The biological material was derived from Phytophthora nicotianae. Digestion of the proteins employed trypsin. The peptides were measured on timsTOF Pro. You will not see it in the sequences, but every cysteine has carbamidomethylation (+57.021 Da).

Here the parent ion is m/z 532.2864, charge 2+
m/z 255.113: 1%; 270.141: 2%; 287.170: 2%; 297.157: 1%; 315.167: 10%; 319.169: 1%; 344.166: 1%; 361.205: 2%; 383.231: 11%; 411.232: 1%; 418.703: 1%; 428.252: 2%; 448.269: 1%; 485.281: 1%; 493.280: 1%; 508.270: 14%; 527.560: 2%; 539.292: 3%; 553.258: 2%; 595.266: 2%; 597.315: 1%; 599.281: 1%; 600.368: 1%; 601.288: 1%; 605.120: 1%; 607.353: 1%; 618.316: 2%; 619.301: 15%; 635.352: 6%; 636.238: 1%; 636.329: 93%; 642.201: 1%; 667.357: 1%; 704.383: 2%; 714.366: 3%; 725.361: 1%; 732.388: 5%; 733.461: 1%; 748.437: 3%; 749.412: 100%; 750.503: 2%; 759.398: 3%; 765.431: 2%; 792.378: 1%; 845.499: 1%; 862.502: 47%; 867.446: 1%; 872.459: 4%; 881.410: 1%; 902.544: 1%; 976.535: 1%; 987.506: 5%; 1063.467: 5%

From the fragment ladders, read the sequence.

Since the precursor at m/z 532.2864 has charge 2+, its neutral mass is 1062.558 Da.

y ions in order from the C-terminus, measured from water plus a proton (19.018):
y2 361.205: +342.187 = a gap that may be R + W (this step gives no order)
y3 508.270: +147.065 = F
y4 636.329: +128.059 = Q
y5 749.412: +113.083 = L/I
y6 862.502: +113.090 = L/I
y7 976.535: +114.033 = N
From: last y ion; to: whole peptide (MH+); difference: 87.03 = S

From the N-terminus, the b series, with one proton (1.007) as its origin:
b(n) 315.167: +314.160 = a gap that may be K + W (this step gives no order)
b(n) 428.252: +113.085 = L/I

Sequence with mass gaps: SNLLQF[342.187]. L = Leu or Ile.

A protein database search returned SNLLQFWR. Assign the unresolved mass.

342.187: WR, 342.180 by calculation
The peptide's calculated mass is 1062.561 Da.

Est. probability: 99%
Explained peaks: 749.41 [y5], 636.33 [y4], 862.50 [y6], 619.30 [y4-NH3], 508.27 [y3], 315.17 [b3], 732.39 [y5-NH3], 539.29 [b5-NH3], 361.21 [y2], 428.25 [b4], 618.32 [y4-H2O], 287.17 [a3], 976.54 [y7], 411.23 [b4-NH3], 297.16 [b3-H2O]